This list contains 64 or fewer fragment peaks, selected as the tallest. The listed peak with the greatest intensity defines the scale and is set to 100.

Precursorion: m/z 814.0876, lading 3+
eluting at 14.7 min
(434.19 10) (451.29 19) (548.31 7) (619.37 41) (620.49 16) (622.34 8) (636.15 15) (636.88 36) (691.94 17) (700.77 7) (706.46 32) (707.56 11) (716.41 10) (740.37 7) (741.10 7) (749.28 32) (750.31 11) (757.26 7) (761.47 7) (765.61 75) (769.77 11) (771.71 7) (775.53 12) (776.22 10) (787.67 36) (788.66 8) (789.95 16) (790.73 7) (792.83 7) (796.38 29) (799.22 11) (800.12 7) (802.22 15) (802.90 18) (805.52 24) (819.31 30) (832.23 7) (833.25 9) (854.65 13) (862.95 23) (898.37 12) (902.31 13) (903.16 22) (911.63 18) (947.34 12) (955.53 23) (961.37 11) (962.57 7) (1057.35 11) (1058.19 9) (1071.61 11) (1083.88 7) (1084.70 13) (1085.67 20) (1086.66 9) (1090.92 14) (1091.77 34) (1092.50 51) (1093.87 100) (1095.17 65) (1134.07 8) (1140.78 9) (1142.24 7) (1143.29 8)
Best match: [+304.2071]-ENSAAPSPGRPQSAS[+79.9663]PAK[+304.2071], probable; else [+304.2071]-ENSAAPSPGRPQS[+79.9663]ASPAK[+304.2071], outside chance
Modifications: a TMTpro tag on the N-terminus, phosphorylation on S15 and a TMTpro tag on K18 | Elemental formula: C88[13C]14H169N26[15N]4O36P | Calculated mass: 2439.2404 Da | Error: +0.2 ppm | Share of listed intensity explained: 21% | Source protein: Paralemmin-1 (Palm, Q9Z0P4) | Protein positions: 110-127 | Organism: Mus musculus | Observed mass: 2439.241 Da
Fragment assignments for the first candidate: 434.19 b1, 451.29 y1, 548.31 b2, 619.37 y3, 620.49 y3 isotope, 691.94 y10^2+, 706.46 b4, 707.56 b4 isotope, 749.28 b12^2+, 854.65 y15-H3PO4^2+, 911.63 b15^2+, 947.34 y16^2+, 961.37 b7, 1071.61 y8-H3PO4

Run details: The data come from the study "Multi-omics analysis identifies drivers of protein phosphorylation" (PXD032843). Species of origin: Mus musculus. Sample details: strain: Collaborative Cross strains (mixed in multiplex); material: kidney; treatment: fasted 6 hours; extract: Fe-NTA phosphopeptide enrichment; multiplexed samples: male and female mice of 58 Collaborative Cross strains plus pooled reference. Digestion enzyme: trypsin. Fragmentation method: CID. The fragment scans are low resolution (about ±0.5 m/z).